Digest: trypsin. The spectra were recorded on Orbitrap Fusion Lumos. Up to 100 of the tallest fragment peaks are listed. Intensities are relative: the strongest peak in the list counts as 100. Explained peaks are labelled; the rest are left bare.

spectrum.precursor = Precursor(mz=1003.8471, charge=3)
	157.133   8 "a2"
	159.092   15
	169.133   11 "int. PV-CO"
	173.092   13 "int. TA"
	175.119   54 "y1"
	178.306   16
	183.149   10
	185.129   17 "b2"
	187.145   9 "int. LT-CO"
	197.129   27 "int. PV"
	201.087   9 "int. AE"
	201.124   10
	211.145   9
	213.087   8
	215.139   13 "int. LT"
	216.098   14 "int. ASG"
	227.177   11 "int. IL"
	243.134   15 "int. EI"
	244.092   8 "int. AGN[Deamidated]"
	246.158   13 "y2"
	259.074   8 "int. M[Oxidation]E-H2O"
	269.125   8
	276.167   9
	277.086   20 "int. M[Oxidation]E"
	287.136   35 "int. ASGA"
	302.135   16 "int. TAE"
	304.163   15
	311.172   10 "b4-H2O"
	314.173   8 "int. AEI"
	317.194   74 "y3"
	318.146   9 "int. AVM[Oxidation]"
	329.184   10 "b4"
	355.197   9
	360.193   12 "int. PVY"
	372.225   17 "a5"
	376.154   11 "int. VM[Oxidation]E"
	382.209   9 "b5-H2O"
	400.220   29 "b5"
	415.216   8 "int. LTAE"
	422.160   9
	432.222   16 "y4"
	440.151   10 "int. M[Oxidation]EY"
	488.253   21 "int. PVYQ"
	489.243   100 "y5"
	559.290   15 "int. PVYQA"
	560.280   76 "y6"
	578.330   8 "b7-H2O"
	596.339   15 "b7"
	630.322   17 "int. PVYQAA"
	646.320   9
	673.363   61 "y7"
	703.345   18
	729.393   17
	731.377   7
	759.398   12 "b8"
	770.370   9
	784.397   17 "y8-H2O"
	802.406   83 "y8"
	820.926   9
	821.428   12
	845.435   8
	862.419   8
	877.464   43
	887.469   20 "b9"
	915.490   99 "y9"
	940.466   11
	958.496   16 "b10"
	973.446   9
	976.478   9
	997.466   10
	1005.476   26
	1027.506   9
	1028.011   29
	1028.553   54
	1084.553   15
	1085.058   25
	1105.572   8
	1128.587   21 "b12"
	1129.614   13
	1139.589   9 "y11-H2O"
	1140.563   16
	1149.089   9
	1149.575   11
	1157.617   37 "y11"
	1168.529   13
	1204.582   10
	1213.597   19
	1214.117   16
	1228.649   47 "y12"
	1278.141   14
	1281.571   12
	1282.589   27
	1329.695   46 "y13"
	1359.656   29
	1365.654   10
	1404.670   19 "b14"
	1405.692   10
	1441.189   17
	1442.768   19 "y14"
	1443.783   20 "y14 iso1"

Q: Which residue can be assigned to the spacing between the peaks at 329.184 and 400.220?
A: The distance between the peaks is 71.036, which fits the residue mass of alanine (A), 71.037.

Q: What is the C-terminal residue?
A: Arginine, i.e. R.

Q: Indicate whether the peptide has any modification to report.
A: Yes, as follows: oxidation on M13 and deamidation on N26.

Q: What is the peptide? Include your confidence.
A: {"IASGAPVYQAAVM[Oxidation]EYLTAEILELAGN[Deamidated]AAR": "99%"}

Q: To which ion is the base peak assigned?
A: Assignment for m/z 489.243: y5, i.e. the last 5 residues (GNAAR), charge 1+.

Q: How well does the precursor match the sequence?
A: Against the calculated m/z of 1003.8461, the error is +1.0 ppm.